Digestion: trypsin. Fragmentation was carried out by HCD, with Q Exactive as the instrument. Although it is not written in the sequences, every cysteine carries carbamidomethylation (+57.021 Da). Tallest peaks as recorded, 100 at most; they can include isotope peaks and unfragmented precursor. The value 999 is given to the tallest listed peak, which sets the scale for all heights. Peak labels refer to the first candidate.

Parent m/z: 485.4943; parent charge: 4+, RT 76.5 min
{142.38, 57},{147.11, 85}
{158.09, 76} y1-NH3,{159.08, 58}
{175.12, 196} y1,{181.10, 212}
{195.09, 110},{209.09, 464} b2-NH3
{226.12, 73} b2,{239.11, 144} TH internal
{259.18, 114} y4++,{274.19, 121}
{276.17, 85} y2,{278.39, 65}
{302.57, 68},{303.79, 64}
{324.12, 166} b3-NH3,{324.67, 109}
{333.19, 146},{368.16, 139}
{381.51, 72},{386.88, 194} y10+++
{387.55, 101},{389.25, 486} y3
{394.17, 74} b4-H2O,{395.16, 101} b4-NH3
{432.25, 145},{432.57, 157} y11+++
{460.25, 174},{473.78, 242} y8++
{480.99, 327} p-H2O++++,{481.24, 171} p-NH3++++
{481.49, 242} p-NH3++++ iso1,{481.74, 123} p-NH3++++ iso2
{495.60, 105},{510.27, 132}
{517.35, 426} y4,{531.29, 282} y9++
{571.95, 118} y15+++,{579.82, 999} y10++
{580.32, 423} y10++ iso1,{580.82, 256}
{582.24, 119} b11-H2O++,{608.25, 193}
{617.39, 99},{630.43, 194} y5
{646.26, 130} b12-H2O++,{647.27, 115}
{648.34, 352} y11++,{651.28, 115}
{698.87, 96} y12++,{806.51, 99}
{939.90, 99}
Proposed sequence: QPDAMTHPDGMQIKITR (prob. 99%)
Monoisotopic mass: 1937.9452 Da
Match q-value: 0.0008
Neutral mass: 1937.948 Da
Residues whose order the peaks leave open: Q1-P2, D3-M5, G10-Q12